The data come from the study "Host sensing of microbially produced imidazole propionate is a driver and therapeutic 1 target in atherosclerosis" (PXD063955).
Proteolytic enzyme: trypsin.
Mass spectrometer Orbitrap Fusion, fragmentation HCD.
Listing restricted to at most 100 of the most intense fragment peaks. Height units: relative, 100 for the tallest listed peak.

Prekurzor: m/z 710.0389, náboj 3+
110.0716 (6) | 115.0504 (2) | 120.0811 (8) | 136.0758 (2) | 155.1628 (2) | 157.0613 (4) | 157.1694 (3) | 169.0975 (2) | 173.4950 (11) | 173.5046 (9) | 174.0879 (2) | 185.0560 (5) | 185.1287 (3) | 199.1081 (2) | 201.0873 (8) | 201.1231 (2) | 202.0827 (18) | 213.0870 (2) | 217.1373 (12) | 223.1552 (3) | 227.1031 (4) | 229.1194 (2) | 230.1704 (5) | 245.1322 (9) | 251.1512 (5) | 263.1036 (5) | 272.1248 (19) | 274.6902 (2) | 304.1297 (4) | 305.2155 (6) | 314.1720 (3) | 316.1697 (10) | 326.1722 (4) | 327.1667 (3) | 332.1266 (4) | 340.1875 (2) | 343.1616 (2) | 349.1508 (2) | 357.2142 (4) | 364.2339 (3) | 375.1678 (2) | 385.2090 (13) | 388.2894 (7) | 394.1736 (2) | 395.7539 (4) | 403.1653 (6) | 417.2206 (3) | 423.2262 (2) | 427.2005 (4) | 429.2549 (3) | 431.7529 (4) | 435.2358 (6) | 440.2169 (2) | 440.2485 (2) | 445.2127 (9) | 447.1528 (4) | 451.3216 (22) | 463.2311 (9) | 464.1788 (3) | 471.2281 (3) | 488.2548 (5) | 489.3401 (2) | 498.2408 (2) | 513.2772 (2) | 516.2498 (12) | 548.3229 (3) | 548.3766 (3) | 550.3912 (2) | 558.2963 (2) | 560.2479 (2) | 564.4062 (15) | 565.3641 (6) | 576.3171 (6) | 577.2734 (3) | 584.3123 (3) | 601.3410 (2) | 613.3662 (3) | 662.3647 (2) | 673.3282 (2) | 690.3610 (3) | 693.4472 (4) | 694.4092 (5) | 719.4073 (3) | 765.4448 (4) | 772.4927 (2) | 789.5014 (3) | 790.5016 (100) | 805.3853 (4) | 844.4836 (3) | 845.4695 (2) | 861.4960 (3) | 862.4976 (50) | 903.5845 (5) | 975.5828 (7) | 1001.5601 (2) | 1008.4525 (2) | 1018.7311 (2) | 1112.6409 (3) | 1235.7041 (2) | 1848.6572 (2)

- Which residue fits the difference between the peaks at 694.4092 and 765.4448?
  Delta = 71.0356; match: alanine (A) (residue mass 71.0371).

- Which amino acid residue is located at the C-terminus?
  Lysine (K).

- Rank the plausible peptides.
  SNFDLNPDLHLPAENK(+304.21)
Confidence in the match: very high

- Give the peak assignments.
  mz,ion
110.0716,immonium H
120.0811,immonium F
174.0879,a2
185.0560,b2-17
202.0827,b2
305.2155,cleaved tag
326.1722,int(PDL)
332.1266,b3-17
343.1616,int(DLN)
349.1508,b3
364.2339,int(LHL)
431.7529,y5(2+)
440.2169,int(DLNP)
447.1528,b4-17
451.3216,y1
463.2311,int(PDLH)
464.1788,b4
565.3641,y2
576.3171,int(PDLHL)
577.2734,b10(2+)
613.3662,y8(2+)
662.3647,y9-17(2+)
673.3282,b12-18(2+)
694.4092,y3
719.4073,y10(2+)
765.4448,y4
844.4836,y5-18
845.4695,y5-17
862.4976,y5
975.5828,y6
1112.6409,y7